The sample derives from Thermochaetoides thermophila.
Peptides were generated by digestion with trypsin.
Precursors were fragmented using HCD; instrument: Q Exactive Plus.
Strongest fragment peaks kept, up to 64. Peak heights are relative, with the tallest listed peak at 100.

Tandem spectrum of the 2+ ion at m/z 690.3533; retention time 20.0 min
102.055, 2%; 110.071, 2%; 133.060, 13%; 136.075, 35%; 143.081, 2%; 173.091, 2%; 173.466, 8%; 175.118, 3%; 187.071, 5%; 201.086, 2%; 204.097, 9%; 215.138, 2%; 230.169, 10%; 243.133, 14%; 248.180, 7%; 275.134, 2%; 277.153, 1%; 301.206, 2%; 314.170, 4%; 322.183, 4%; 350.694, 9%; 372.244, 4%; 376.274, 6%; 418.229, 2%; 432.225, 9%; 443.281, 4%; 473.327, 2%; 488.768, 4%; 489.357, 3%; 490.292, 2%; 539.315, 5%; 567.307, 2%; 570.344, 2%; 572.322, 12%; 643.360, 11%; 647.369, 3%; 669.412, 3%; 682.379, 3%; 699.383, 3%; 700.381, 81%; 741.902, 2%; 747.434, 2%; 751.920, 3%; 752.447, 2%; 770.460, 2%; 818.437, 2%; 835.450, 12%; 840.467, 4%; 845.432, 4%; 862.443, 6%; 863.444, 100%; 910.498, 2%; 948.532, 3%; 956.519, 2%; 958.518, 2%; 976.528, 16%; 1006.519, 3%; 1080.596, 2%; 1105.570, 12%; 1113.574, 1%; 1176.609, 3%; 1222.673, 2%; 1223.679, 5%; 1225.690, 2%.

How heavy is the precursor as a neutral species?
1378.692 Da, the result of (m/z minus 1.00728) times 2.

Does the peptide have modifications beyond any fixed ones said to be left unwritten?
Yes, specifically a TMT 6/10/11-plex tag on the N-terminus.

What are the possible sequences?
(+229.16)-AAAEAGYLEAAN [high]

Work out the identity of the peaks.
mz,ion
133.06,y1
204.10,y2
275.13,y3
301.21,b1
372.24,b2
443.28,b3
572.32,b4
643.36,b5
700.38,b6
863.44,b7
976.53,b8
1105.57,b9
1176.61,b10
187.07,y2-NH3
845.43,b7-H2O
958.52,b8-H2O
835.45,a7
948.53,a8
143.08,internal-AA
173.09,internal-AE-CO
201.09,internal-AE
215.14,internal-LE-CO
243.13,internal-LE
277.15,internal-YL
314.17,internal-LEA
102.06,immonium E
136.08,immonium Y
230.17,cleaved tag